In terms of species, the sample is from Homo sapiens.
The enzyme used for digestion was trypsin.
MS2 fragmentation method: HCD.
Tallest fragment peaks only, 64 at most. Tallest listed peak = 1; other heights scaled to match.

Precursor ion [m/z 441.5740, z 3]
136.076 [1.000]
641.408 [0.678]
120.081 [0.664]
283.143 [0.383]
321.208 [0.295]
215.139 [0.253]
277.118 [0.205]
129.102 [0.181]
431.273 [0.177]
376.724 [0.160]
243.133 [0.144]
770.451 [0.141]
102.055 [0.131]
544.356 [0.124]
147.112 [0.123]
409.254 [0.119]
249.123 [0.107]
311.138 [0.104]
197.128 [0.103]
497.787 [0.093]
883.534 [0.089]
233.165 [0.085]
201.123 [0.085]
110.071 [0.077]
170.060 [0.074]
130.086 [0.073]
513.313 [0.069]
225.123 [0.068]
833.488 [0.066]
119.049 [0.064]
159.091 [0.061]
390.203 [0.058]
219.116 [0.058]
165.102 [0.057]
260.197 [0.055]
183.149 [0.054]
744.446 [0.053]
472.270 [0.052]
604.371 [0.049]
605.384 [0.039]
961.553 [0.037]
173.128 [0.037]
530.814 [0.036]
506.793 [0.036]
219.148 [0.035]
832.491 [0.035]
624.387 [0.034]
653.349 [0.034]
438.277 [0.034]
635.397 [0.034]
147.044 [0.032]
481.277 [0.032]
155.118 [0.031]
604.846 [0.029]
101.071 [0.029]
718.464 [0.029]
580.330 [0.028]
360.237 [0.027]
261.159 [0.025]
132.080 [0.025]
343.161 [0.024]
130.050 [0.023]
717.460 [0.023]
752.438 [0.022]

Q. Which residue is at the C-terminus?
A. Lysine [K].

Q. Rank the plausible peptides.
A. YFELEPLARGK (99%)

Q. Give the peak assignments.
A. 102.055 (immonium E), 120.081 (immonium F), 129.102 (y1-H2O), 130.086 (y1-NH3), 136.076 (immonium Y), 147.112 (y1), 215.139 (int EL-CO), 225.123 (int EL-H2O), 243.133 (int EL), 249.123 (int FE-CO), 277.118 (int FE), 283.143 (a2), 311.138 (b2), 321.208 (y6^2+), 360.237 (y3), 376.724 (y7-H2O^2+), 390.203 (int FEL), 431.273 (y4), 497.787 (y9-H2O^2+), 506.793 (y9^2+), 544.356 (y5), 580.330 (y10^2+), 624.387 (y6-NH3), 641.408 (y6), 752.438 (y7-H2O), 770.451 (y7), 883.534 (y8)

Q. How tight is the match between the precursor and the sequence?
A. The calculated value is m/z 441.5750, and the resulting error is -2.2 ppm.

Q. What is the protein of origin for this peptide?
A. ADP-ribosylation factor-like protein 15 (ARL15, Q9NXU5), residues 158 to 168.

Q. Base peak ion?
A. Peak at m/z 136.076, assigned immonium Y: the immonium ion of tyrosine.

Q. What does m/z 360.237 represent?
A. Assignment for m/z 360.237: y3, i.e. the last 3 residues (RGK), charge 1+.